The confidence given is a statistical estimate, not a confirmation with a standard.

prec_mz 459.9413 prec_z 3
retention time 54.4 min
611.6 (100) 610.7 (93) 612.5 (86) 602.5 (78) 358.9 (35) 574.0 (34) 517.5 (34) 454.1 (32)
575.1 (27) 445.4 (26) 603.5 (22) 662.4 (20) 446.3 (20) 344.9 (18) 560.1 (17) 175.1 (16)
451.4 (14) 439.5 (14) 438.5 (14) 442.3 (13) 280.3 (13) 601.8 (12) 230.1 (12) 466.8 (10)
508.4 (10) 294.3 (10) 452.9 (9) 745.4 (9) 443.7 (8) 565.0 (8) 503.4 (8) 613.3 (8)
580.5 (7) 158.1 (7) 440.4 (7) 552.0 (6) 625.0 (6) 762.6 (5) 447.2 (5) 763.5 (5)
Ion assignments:
175.1,y(1) +R
662.4,y(6)
294.3,b(1)^2 +(+229.16)-K(+229.16)
358.9,b(2)^2 +E
466.8,b(4)^2 +SE
517.5,b(5)^2 +T
574.0,b(6)^2 +L
602.5,b(7)^2 +G
158.1,y(1)-NH3
508.4,b(5)-H2O^2
565.0,b(6)-H2O^2
454.1,prec-H2O^3
Assignment: (+229.16)-K(+229.16)ESETLGR (prob. 99%)
Theoretical neutral mass: 1376.8029 Da | Error: -0.6 ppm

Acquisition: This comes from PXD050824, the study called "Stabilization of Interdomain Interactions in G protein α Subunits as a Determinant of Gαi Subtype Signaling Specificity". The sample is from Homo sapiens. Proteins were proteolysed with trypsin. Instrument: Orbitrap Fusion, CID. Fragment masses are of low resolution, good to about 0.5 m/z.